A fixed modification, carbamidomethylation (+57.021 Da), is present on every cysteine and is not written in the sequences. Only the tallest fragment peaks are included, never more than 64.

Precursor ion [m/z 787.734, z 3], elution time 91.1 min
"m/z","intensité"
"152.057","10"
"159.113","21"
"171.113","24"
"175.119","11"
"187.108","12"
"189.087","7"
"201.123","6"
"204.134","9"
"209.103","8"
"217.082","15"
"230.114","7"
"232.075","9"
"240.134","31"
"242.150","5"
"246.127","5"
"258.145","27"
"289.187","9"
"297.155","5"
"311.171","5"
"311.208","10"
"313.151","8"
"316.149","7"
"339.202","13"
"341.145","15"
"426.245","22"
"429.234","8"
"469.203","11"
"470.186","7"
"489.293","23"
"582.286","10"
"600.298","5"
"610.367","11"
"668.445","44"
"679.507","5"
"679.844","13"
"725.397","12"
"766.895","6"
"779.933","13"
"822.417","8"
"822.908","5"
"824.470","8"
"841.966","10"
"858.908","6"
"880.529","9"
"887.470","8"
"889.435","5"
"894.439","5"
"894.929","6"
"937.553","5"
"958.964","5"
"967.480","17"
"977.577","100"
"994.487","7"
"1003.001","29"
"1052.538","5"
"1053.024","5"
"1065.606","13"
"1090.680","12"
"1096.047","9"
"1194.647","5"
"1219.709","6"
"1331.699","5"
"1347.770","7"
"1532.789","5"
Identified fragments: y3+ +AAK 289.187 | y4+ +H 426.245 | y6+ +AI 610.367 | y7+ +D 725.397 | y8+ +V 824.470 | y9+ +L 937.553 | y11+ +GA 1065.606 | y12+ +E 1194.647 | y13+ +H 1331.699 | y15+ +SN 1532.789 | y15++ 766.895 | y17++ +LQ 887.470 | y18++ +C 967.480 | y19++ +A 1003.001 | y20++ +V 1052.538 | y21++ +S 1096.047 | b2+ +GL 171.113 | b3+ +S 258.145 | y2-NH3+ 201.123 | y16-NH3++ 822.417 | y18-NH3++ 958.964 | y19-NH3++ 994.487 | b3-H2O+ 240.134 | b4-H2O+ 339.202 | int. GAL 242.150
Interpretation: GLSVACLQSNHEGALVDAIHAAK (prob. 99%)
PTMs: only the fixed ones
Molecular formula: C100H165N31O33S
Monoisotopic mass: 2360.1907 Da
Backbone bonds with an ion: 15 of 22
From protein: 3-dehydroquinate dehydratase (aroQ, Q5LRZ7)
Protein positions: 43-65
Measured neutral mass: 2360.180 Da
Order not fixed by the main ion series: G1-L2, L7-Q8, S9-N10, G13-A14, A18-I19, A21-K23

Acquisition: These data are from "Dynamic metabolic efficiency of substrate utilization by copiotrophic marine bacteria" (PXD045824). Species in the dataset: Alteromonas macleodii and Ruegeria pomeroyi DSS-3. Sample details: strain: DSS-3; material: cells; medium: glucose + acetate. Proteins were cut into peptides with trypsin. The data come from Orbitrap Fusion.